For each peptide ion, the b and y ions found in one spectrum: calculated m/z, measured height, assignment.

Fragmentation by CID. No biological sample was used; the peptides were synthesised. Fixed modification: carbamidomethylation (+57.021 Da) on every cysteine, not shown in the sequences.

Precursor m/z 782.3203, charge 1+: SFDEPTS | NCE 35
304.150 100 y3
350.135 4 b3
433.193 9 y4
479.177 29 b4
548.220 9 y5
576.230 6 b5
677.278 38 b6

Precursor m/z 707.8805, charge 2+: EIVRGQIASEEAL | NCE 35
203.139 1 y2
243.134 6 b2
332.182 6 y3
342.202 5 b3
434.256 1 b8^2
461.224 6 y4
498.303 11 b4
537.283 75 y10^2
542.293 10 b10^2
548.256 19 y5
555.325 3 b5
586.817 34 y11^2
606.815 71 b11^2
619.293 30 y6
642.333 100 b12^2
643.359 70 y12^2
683.383 18 b6
732.377 10 y7
796.468 49 b7
860.436 1 y8
867.505 58 b8
917.457 6 y9
954.537 24 b9
1073.559 30 y10
1083.579 19 b10
1172.627 4 y11
1212.622 16 b11
1283.659 3 b12

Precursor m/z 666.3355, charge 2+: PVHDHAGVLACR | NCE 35
334.187 6 b3
335.150 3 y2
406.187 8 y3
407.204 1 b8^2
442.232 6 y8^2
449.214 18 b4
463.746 1 b9^2
499.745 3 y9^2
519.271 14 y4
568.275 100 y10^2
579.280 2 b11^2
586.273 11 b5
618.339 20 y5
657.310 97 b6
675.361 27 y6
714.332 4 b7
746.398 28 y7
813.400 9 b8
883.457 56 y8
926.484 7 b9
997.521 5 b10
998.484 28 y9
1135.542 7 y10
1157.552 4 b11

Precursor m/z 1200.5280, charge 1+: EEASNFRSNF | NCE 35
523.262 2 y4
531.205 2 b5
670.331 11 y5
678.273 2 b6
784.374 4 y6
834.374 20 b7
871.406 3 y7
921.406 7 b8
942.443 100 y8
1035.449 25 b9
1071.485 54 y9

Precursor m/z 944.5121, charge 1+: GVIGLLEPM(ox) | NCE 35
327.203 1 b4
392.149 3 y3
440.287 6 b5
505.233 3 y4
553.371 9 b6
675.338 3 y6
682.413 100 b7
779.466 3 b8
788.422 4 y7

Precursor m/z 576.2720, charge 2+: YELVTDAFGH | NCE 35
213.098 3 y2
293.113 78 b2
360.167 6 y3
406.197 42 b3
430.219 4 y8^2
431.204 7 y4
494.740 1 y9^2
505.266 33 b4
546.231 16 y5
606.313 5 b5
647.278 89 y6
721.340 3 b6
746.347 54 y7
792.377 2 b7
859.431 100 y8
939.446 1 b8
988.473 2 y9
996.467 2 b9

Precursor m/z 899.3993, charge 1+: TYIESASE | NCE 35
378.202 6 b3
393.162 5 y4
507.245 24 b4
522.204 21 y5
594.277 14 b5
635.288 26 y6
665.314 100 b6
752.346 41 b7

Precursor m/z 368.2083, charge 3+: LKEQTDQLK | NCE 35
147.113 11 y1
194.631 3 y3^2
242.186 14 b2
250.147 6 b4^2
252.145 6 y4^2
260.197 11 y2
300.671 14 b5^2
302.669 11 y5^2
358.185 36 b6^2
371.229 6 b3
388.255 28 y3
422.214 25 b7^2
431.219 14 y7^2
478.756 11 b8^2
495.267 100 y8^2
499.287 6 b4
503.282 47 y4
604.330 17 y5

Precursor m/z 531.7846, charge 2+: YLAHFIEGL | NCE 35
189.123 31 y2
243.129 2 b4^2
277.155 9 b2
318.166 13 y3
348.192 2 b3
358.192 1 y6^2
373.205 4 b6^2
431.250 7 y4
437.727 12 b7^2
450.253 1 y8^2
466.237 93 b8^2
485.251 8 b4
578.318 6 y5
632.319 8 b5
715.377 3 y6
745.403 60 b6
786.414 25 y7
874.446 100 b7
899.499 2 y8
931.467 36 b8

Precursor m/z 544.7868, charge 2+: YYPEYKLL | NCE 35
245.186 2 y2
327.134 36 b2
373.281 1 y3
381.723 55 y6^2
463.255 1 y7^2
479.239 1 b7^2
536.344 8 y4
665.387 1 y5
762.440 100 y6
844.388 2 b6
957.472 2 b7

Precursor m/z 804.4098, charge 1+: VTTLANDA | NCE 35
319.125 2 y3
390.162 6 y4
415.255 4 b4
486.292 20 b5
503.246 12 y5
600.335 21 b6
604.294 19 y6
705.341 6 y7
715.362 100 b7